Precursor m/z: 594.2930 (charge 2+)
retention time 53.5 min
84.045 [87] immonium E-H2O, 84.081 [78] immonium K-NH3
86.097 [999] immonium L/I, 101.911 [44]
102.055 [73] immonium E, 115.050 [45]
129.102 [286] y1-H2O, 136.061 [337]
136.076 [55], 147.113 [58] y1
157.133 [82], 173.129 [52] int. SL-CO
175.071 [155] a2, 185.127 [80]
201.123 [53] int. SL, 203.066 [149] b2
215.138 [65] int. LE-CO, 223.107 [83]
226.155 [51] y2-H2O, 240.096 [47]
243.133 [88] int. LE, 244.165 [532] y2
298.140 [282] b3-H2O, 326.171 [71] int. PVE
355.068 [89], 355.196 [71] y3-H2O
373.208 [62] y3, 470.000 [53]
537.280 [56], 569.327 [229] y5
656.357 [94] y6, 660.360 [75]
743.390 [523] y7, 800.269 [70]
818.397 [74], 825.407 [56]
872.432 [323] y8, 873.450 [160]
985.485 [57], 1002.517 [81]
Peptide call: DSLESSPVEPK (99%)
Modified residues: none; Formula: C50H82N12O21; Error: -0.3 ppm; Share of listed intensity explained: 74%; Measured neutral mass: 1186.571 Da; Stretches of unproven order: D1-S2, P7-V8

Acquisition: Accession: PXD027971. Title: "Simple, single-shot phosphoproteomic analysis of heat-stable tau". Species listed for the study: Macaca mulatta and Rattus norvegicus. Conditions of this sample: material: dorsolateral prefrontal cortex; time: 7 years of age; age group: young; extract: heat-stable fraction, total lysate (unenriched). Enzyme used for proteolysis: trypsin. The mass spectrometer was Q Exactive.